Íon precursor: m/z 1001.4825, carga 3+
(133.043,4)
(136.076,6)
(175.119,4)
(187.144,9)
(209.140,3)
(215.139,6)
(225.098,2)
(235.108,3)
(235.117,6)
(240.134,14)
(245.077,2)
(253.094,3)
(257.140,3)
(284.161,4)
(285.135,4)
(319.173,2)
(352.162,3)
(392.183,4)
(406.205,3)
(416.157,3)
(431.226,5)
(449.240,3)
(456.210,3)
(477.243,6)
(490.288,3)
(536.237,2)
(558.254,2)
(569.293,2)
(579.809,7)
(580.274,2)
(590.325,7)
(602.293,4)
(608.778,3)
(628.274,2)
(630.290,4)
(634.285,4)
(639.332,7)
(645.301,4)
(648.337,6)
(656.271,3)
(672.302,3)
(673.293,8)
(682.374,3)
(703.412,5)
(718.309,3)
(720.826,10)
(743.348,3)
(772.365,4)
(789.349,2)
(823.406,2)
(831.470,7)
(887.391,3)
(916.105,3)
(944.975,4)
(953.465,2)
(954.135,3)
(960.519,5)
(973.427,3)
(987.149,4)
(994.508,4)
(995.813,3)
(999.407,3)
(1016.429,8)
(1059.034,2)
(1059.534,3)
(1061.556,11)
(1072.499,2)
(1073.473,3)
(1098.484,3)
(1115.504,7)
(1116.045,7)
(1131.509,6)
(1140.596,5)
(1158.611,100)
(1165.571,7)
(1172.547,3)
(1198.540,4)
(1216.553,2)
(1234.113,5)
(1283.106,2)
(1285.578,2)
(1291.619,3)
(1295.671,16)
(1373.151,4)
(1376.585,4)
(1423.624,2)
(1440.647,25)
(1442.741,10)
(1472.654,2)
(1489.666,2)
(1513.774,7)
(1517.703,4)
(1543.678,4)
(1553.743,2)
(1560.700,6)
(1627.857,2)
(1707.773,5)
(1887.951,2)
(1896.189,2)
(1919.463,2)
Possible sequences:
- [Carbamyl]-TLYDHVDEVTC[Carbamidomethyl]LAFHPTEQILASGSR - 0.99
Mods: carbamylation on the N-terminus and carbamidomethylation on C11
Theoretical neutral mass: 3001.4240 Da
Precursor mass error: +0.6 ppm
Explained intensity: 68%
Bonds covered: 24 of 25
Organism: Homo sapiens
Neutral mass: 3001.426 Da
Residues whose order the peaks leave open: G24-S25
Peak identities: 133.043 (immonium C(cam)) | 136.076 (immonium Y) | 175.119 (y1+) | 225.098 (DH-CO internal) | 235.117 (HP internal) | 240.134 (b2-H2O+) | 245.077 (DE internal) | 253.094 (DH internal) | 257.140 (FH-CO internal) | 285.135 (FH internal) | 319.173 (y3+) | 352.162 (DHV internal) | 392.183 (LYD internal) | 406.205 (y4+) | 416.157 (YDH internal) | 456.210 (PTEQ internal) | 477.243 (y5+) | 536.237 (b4+) | 558.254 (b9++) | 569.293 (PTEQI internal) | 579.809 (y11++) | 590.325 (y6+) | 608.778 (b10++) | 639.332 (y12-H2O++) | 645.301 (a5+) | 648.337 (y12++) | 673.293 (b5+) | 682.374 (PTEQIL internal) | 703.412 (y7+) | 772.365 (b6+) | 831.470 (y8+) | 887.391 (b7+) | 953.465 (y25+++) | 960.519 (y9+) | 995.813 (prec-NH3+++) | 1016.429 (b8+) | 1061.556 (y10+) | 1115.504 (b9+) | 1116.045 (y20++) | 1140.596 (y11-H2O+) | 1158.611 (y11+) | 1165.571 (y21++) | 1198.540 (b10-H2O+) | 1216.553 (b10+) | 1234.113 (y22++) | 1283.106 (y23-NH3++) | 1291.619 (y23++) | 1295.671 (y12+) | 1373.151 (y24++) | 1376.585 (b11+) | 1442.741 (y13+) | 1489.666 (b12+) | 1513.774 (y14+) | 1560.700 (b13+) | 1707.773 (b14+) | 1887.951 (y17+)

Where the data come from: The sample comes from Homo sapiens. Sample conditions: clinical group: histologically normal; time: adult; material: CD4+ T cells; extract: basic reversed-phase peptide fractionation; method: basic reversed-phase fractionation, LTQ Orbitrap Elite; fraction: 18. The peptides come from proteins digested with trypsin. The fragmentation method was HCD.